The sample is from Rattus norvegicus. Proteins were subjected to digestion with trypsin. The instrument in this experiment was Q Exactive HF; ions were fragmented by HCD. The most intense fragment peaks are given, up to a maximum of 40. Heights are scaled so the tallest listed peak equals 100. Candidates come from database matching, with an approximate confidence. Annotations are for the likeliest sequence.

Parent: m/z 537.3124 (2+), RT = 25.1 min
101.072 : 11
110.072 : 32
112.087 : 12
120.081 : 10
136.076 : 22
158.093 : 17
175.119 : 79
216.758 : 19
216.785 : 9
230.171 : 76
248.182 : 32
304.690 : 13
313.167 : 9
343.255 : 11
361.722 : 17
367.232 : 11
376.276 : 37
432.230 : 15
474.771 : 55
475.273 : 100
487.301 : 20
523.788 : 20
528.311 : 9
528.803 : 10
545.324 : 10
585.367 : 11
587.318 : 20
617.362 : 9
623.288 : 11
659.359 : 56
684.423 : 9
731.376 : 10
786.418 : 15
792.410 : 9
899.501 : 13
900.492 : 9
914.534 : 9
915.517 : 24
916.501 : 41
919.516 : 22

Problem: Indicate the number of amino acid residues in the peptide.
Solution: 7 amino acid residues.

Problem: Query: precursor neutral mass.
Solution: Using (m/z − 1.00728) × 2, the mass is 1072.610 Da.

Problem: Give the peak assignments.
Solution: y1 +R 175.119, y4 +AQL 487.301, y6 +ED 731.376, b1 +[TMT6plex]-L 343.255, b3 +ED 587.318, b5 +AQ 786.418, b6 +L 899.501, y1-17 158.093, precursor-18(2+) 528.311, precursor-17(2+) 528.803, imm. Q 101.072, imm. R-17 112.087, intact tag 230.171

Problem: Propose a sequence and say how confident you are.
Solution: [TMT6plex]-LEDAQLR
P(correct): 85%
Other possibilities: something unlisted - 15%

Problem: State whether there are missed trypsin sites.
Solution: The peptide contains none.

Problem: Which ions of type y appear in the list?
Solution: y1, y4 and y6.